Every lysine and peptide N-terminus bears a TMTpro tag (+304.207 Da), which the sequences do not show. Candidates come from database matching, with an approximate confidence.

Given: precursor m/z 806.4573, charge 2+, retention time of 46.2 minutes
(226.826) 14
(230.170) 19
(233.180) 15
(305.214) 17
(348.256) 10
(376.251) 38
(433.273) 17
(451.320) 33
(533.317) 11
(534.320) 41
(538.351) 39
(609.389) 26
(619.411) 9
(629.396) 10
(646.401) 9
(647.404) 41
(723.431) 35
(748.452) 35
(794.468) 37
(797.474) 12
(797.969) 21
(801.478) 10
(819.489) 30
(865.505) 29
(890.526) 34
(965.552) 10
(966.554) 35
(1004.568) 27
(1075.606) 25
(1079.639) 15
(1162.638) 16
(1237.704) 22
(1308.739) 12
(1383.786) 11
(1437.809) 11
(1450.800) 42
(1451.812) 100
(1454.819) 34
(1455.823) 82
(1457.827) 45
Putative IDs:
* GAAGMAGAAGAAK | 0.55
* PTSGATTASFVLR | 0.10
* something else | 0.35
Measured neutral mass: 1610.900 Da
Ions assigned (top candidate):
(226.826) 14 = ?
(230.170) 19 = ?
(233.180) 15 = ?
(305.214) 17 = tag ion
(348.256) 10 = ?
(376.251) 38 = ?
(433.273) 17 = b2
(451.320) 33 = y1
(533.317) 11 = ?
(534.320) 41 = ?
(538.351) 39 = ?
(609.389) 26 = ?
(619.411) 9 = ?
(629.396) 10 = ?
(646.401) 9 = ?
(647.404) 41 = ?
(723.431) 35 = ?
(748.452) 35 = ?
(794.468) 37 = ?
(797.474) 12 = ?
(797.969) 21 = ?
(801.478) 10 = ?
(819.489) 30 = ?
(865.505) 29 = ?
(890.526) 34 = ?
(965.552) 10 = ?
(966.554) 35 = ?
(1004.568) 27 = ?
(1075.606) 25 = ?
(1079.639) 15 = ?
(1162.638) 16 = y11-NH3
(1237.704) 22 = ?
(1308.739) 12 = ?
(1383.786) 11 = ?
(1437.809) 11 = ?
(1450.800) 42 = ?
(1451.812) 100 = ?
(1454.819) 34 = ?
(1455.823) 82 = ?
(1457.827) 45 = ?
Likely also present: AGTITAANASK, 2+, precursor 806.98. Ions: b3 534.32, y2 538.35, y3 609.39, b4 647.40, y4 723.43, b5 748.45, y5 794.47, b6 819.49, y6 865.51, b7 890.53, y7 966.55, b8 1004.57, b9 1075.61, y8 1079.64, y10 1237.70

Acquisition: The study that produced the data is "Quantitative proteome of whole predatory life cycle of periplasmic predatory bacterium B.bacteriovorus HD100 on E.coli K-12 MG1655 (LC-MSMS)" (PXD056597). Material from Bdellovibrio bacteriovorus HD100 was analysed. Sample conditions: strain: HD100 and K-12 MG1655; material: cell pellet; genotype: wild type; medium: Ca/HEPES buffer. Proteins were subjected to digestion with trypsin. The data come from Orbitrap Fusion Lumos.